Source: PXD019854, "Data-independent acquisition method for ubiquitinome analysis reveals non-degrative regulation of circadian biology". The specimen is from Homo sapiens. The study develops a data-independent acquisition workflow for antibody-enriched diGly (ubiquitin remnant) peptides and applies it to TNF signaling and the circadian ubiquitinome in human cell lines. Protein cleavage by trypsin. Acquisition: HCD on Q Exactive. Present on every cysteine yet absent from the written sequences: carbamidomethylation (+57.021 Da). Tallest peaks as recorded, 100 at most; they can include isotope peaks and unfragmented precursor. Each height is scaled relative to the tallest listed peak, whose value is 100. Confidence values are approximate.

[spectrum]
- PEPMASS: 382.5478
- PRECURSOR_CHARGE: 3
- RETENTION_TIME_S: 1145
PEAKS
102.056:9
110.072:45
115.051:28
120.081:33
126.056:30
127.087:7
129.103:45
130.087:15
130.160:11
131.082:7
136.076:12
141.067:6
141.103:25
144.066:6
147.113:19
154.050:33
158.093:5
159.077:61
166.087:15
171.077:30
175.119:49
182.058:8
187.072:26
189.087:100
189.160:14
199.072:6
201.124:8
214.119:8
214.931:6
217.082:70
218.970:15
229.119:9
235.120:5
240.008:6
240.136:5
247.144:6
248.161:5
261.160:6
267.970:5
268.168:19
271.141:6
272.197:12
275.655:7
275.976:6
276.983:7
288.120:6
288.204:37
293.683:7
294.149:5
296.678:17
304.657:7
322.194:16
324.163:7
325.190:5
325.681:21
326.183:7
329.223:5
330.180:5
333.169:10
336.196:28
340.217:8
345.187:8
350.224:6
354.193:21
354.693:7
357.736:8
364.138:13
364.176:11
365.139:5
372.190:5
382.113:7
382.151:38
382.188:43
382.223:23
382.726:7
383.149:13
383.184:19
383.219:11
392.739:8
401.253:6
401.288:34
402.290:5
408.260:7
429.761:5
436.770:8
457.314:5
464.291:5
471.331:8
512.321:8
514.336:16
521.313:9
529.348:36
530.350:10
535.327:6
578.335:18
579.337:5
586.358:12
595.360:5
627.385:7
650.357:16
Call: SEASK[GG]QIIR 99%
Modified residues: a diglycine remnant of ubiquitin on K5
Monoisotopic mass: 1144.6200 Da
Error: +1.3 ppm
Backbone bonds with an ion: 6 of 8
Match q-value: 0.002
Protein: Unconventional myosin-XVI (MYO16, Q9Y6X6)
Protein positions: 504-512
Organism: Homo sapiens
Precursor neutral mass: 1144.622 Da
Stretches of unproven order: S1-E2, S4-K5
Peak labels:
a2	189.087
b2	217.082
y1	175.119
y2	288.204
y4	529.348
y3	401.288
b6-18^2+	364.176
y4 iso1	530.350
imm E	102.056
y4-17	512.321
b2-18	199.072
b3	288.120
y3 iso1	402.290
y6^2+	429.761
y1-17	158.093